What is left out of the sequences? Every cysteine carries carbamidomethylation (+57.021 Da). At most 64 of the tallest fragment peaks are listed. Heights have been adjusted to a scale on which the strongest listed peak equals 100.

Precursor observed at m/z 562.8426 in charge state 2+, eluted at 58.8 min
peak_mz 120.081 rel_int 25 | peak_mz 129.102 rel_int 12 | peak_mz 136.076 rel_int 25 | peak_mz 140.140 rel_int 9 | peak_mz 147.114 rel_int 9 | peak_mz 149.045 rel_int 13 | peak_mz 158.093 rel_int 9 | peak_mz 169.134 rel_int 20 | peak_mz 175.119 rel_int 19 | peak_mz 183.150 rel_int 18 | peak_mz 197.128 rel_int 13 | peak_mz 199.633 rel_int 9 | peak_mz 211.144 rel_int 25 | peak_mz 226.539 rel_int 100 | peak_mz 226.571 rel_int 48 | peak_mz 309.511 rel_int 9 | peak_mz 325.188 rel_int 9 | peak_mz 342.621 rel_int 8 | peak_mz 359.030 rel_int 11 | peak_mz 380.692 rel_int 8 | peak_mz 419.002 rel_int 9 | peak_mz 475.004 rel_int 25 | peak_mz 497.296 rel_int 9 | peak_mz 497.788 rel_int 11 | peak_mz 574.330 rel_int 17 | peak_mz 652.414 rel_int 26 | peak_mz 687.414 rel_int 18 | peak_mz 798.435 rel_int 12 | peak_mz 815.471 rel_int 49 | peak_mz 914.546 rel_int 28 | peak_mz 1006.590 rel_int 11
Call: LPVQLTGLGAR
Certainty: leaning, 75%
Other candidates: IPVQLTGLGAR, doubtful, 25%
Leucine and isoleucine cannot be told apart here.
Precursor neutral mass: 1123.671 Da
Peak identities for the leading candidate: 815.471 (y8); 914.546 (y9); 211.144 (b2); 175.119 (y1); 687.414 (y7); 183.150 (a2); 574.330 (y6); 497.788 (y10-NH3++); 325.188 (internal PVQ); 497.296 (y10-H2O++); 158.093 (y1-NH3)

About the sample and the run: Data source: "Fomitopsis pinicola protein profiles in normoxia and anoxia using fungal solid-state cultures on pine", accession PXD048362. The sample comes from Fomitopsis pinicola. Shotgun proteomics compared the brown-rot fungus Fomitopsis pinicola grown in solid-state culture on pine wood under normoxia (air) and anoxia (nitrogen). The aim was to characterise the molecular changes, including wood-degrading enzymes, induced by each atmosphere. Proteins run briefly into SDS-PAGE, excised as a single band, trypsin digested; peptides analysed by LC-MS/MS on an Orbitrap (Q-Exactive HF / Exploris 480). Enzymatic digestion was performed using trypsin. The instrument used was Orbitrap Exploris 480.